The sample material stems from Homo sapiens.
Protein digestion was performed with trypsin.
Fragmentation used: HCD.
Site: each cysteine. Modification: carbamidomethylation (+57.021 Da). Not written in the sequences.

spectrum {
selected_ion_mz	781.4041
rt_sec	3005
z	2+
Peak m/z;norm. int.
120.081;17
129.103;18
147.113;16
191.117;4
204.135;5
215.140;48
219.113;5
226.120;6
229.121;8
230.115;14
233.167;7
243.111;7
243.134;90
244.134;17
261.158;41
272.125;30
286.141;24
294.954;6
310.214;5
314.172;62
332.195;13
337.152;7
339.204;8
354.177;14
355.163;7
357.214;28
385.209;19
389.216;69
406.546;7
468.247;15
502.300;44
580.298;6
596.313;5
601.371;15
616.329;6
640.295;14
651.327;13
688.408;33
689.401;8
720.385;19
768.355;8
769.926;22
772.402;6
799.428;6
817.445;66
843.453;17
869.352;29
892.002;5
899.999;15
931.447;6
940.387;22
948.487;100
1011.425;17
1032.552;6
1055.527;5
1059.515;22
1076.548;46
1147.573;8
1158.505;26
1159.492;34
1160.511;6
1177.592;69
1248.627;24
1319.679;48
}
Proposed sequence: IEAATQMESVLGAGGK
Estimated confidence: secure
Modifications: none
Chemical formula: C65H112N18O24S
Calculated monoisotopic mass: 1560.7818 Da
Precursor error: +7.6 ppm
Share of listed intensity explained: 72%
Bonds covered: 14 of 15
Organism: Homo sapiens
Order not fixed by the main ion series: I1-E2
Explained peaks:
948.487 y10
243.134 b2
389.216 y5
1177.592 y12
817.445 y9
314.172 b3
215.140 a2
1319.679 y14
1076.548 y11
502.300 y6
261.158 y3
688.408 y8
272.125 EAA internal
357.214 a4
1248.627 y13
1059.515 y11-NH3
385.209 b4
129.103 y1-H2O
244.134 y3-NH3
147.113 y1
601.371 y7
468.247 b5-H2O
230.115 TQ internal
332.195 y4
651.327 y14-H2O++
243.111 GAGG internal
799.428 y9-H2O
772.402 parent-H2O++
580.298 y12-H2O++
931.447 y10-NH3
204.135 y2
596.313 b6-H2O